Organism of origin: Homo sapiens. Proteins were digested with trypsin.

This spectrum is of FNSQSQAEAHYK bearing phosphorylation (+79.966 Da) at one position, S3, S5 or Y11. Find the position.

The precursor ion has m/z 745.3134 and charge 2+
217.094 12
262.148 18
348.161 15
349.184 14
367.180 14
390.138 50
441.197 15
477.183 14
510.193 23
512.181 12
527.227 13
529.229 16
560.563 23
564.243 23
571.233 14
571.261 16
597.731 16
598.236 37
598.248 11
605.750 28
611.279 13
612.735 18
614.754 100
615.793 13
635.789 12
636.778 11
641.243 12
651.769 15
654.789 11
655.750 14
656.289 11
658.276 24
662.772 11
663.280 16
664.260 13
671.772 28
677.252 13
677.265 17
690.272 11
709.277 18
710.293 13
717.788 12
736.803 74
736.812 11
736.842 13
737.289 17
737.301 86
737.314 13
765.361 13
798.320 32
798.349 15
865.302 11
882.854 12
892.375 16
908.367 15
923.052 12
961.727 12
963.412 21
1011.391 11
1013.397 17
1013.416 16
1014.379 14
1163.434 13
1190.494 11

y2+ at 390.138, y4+ at 598.236 and y6+ at 798.320 can be explained by Y11 but not by S5. When tested against y2+ at 390.138, y4+ at 598.236 and y6+ at 798.320, the placement at Y11 holds and the placement at S3 does not. The modification is placed on Y11, which gives FNSQSQAEAHY[+79.9663]K.

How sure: 0.99
Identified fragments:
ion	m/z
y2+	390.138
b5+	564.243
y9++	571.233
y4+	598.236
y10-H2O++	605.750
y10++	614.754
y11-H2O++	662.772
y11++	671.772
y5-H2O+	709.277
p-NH3++	736.803
y6+	798.320
b8+	892.375
y7-H2O+	908.367
b9+	963.412
y8+	1013.416